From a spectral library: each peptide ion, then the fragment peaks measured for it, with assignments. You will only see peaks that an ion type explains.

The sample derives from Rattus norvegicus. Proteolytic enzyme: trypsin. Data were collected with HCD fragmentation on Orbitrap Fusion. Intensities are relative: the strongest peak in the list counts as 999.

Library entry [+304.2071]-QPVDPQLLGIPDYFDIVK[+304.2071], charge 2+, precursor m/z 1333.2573
213.087 97 "int(DP)", 226.118 137 "int(PQ)", 305.214 401 "tag ion", 312.155 81 "int(PVD)", 339.202 115 "int(PQL)", 405.278 234 "a(1)", 433.273 999 "b(1)", 451.319 748 "y(1)", 509.308 59 "int(PQLLG)", 550.388 179 "y(2)"
601.399 71 "a(3)", 629.394 171 "b(3)", 638.246 94 "int(PDYFD)", 663.472 148 "y(3)", 744.421 659 "b(4)", 778.498 67 "y(4)", 1088.631 65 "y(6)", 1300.710 160 "y(8)"
Confidence: 99%

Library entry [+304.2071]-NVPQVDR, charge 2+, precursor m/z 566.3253
158.092 124 "y(1)-NH3", 175.119 999 "y(1)", 198.123 54 "int(PQ-CO)", 226.118 279 "int(PQ)", 273.119 63 "y(2)-NH3", 290.145 52 "y(2)", 305.214 91 "tag ion", 325.187 164 "int(VPQ)", 372.187 77 "y(3)-NH3", 419.257 430 "b(1)"
440.213 156 "int(PQVD)", 490.330 174 "a(2)", 518.325 625 "b(2)", 597.298 269 "y(5)-NH3", 614.325 327 "y(5)", 713.393 80 "y(6)", 743.436 194 "b(4)", 957.530 66 "b(6)"
Confidence: 98%